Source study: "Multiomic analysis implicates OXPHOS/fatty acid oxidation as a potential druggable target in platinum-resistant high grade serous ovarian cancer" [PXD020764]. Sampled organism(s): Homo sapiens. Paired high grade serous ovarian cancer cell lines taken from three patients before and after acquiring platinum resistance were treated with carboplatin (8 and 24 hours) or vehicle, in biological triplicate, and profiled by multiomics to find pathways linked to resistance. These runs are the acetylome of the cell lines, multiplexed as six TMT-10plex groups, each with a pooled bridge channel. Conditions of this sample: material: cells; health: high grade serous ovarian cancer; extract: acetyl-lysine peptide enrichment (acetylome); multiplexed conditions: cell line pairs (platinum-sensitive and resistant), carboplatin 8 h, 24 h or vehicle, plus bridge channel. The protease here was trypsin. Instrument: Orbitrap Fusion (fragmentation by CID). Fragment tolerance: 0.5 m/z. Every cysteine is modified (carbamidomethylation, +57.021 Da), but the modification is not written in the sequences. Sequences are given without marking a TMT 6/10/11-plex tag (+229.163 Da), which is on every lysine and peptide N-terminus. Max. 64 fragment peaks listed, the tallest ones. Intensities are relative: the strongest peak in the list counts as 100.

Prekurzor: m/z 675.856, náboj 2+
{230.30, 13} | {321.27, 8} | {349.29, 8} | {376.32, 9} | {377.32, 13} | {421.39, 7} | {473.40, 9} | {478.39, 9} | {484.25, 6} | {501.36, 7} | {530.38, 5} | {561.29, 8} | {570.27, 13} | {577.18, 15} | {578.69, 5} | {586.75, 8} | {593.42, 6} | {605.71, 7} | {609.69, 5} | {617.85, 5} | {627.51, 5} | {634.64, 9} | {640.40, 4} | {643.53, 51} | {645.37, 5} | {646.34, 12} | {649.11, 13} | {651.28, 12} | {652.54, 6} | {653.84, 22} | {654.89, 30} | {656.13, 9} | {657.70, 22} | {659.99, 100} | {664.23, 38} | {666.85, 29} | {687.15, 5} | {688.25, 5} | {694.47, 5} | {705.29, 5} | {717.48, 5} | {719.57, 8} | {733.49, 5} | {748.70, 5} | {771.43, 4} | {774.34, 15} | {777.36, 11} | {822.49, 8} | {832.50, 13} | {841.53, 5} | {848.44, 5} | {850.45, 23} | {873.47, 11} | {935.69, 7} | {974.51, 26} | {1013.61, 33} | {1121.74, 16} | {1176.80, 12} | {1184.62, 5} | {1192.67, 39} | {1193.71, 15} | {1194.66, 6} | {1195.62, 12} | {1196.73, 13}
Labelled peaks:
y2-NH3: 321.27
a1: 349.29
b1: 377.32
b2: 478.39
y3-NH3: 484.25
y3: 501.36
b3: 577.18
b4-H2O: 646.34
b4: 664.23
precursor-H2O^2: 666.85
y4: 687.15
y5: 774.34
a5: 822.49
b5-H2O: 832.50
b5: 850.45
y6: 873.47
y7: 974.51
b6: 1013.61
b7: 1176.80
Hits:
* FTVSWYYR: high, 99%
PTMs: only the fixed ones
Formula: C64[13C]4H92N13[15N]O15
Calculated monoisotopic mass: 1349.6971 Da
Bond coverage: 7 of 7
From protein: Prostaglandin F2 receptor negative regulator (PTGFRN, Q9P2B2)
Location: 443-450
Protein's organism: Homo sapiens
Measured neutral mass: 1349.697 Da